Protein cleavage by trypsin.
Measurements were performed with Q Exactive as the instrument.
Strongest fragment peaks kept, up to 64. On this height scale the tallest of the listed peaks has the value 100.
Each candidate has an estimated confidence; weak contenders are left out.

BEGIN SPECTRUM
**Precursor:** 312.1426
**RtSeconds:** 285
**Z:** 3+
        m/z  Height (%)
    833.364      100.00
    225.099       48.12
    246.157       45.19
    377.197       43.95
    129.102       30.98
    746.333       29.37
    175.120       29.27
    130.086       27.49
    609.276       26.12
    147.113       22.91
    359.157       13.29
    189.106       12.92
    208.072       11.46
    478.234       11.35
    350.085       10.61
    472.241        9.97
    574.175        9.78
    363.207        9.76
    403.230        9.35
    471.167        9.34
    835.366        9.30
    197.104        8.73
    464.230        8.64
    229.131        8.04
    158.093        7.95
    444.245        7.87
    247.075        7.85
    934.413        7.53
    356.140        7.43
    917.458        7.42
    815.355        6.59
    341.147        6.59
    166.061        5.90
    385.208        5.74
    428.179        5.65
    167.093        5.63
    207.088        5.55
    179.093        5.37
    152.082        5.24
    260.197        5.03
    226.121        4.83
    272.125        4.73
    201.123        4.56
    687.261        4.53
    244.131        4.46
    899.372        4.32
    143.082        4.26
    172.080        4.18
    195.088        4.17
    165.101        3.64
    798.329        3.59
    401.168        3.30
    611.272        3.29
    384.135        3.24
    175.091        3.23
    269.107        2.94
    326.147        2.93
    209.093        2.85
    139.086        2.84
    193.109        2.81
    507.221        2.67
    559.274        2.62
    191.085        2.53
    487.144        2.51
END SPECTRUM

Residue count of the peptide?
The peptide is 8 residues long.

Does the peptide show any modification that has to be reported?
The answer is no.

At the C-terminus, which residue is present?
K = lysine.

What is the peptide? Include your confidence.
TSHMDCIK
Reliability: 0.99

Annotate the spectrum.
129.102 y1-H2O, 130.086 y1-NH3, 147.113 y1, 260.197 y2, 326.147 b3, 350.085 int(MDC), 356.140 int(SHM), 363.207 y3, 384.135 int(HMD), 471.167 int(SHMD), 478.234 y4, 487.144 int(HMDC), 609.276 y5, 746.333 y6, 815.355 y7-H2O, 833.364 y7, 934.413 precursor